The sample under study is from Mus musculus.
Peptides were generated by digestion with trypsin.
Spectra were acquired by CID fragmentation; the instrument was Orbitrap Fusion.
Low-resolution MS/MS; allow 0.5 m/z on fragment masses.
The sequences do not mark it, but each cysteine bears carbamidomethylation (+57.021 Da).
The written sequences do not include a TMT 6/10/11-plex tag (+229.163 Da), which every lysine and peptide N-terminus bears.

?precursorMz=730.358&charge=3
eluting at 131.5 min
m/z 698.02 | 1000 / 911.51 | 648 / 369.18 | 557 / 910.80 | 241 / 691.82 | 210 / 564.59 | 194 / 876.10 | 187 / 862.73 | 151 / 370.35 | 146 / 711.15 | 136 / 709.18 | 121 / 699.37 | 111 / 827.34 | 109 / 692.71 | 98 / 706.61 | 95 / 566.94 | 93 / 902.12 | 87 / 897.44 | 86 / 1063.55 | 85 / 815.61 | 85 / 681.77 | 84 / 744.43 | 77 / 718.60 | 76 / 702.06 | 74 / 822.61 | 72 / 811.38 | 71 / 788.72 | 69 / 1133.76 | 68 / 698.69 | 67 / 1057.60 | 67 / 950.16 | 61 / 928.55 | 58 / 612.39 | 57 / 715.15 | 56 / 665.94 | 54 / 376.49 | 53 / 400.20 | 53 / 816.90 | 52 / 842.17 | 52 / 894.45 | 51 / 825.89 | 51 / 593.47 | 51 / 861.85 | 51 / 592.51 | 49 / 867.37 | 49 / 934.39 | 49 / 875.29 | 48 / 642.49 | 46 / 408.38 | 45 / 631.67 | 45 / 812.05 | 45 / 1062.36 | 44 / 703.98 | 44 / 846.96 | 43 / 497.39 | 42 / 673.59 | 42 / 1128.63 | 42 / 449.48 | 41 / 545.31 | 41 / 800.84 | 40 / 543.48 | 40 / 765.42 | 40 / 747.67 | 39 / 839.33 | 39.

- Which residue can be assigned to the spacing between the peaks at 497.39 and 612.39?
  Gap 115.00: aspartate (D), residue mass 115.03.

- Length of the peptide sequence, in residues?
  Residues: 19.

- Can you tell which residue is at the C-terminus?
  Arginine [R].

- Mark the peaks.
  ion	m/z
y3	369.18
y3 M+1	370.35
y5	497.39
b9++	564.59
y6	612.39
parent-H3PO4+++	698.02
b5	744.43
y16++ or b6	815.61
b16-H2O++	902.12
b17-H3PO4++ or b16++	910.80
b7	928.55
y10	1062.36

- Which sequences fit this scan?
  {"MAQALALQAGS(ph)PEDGAPPR": "98%"}

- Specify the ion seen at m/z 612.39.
  Peak at m/z 612.39, assigned y6: the last 6 residues (DGAPPR), charge 1+.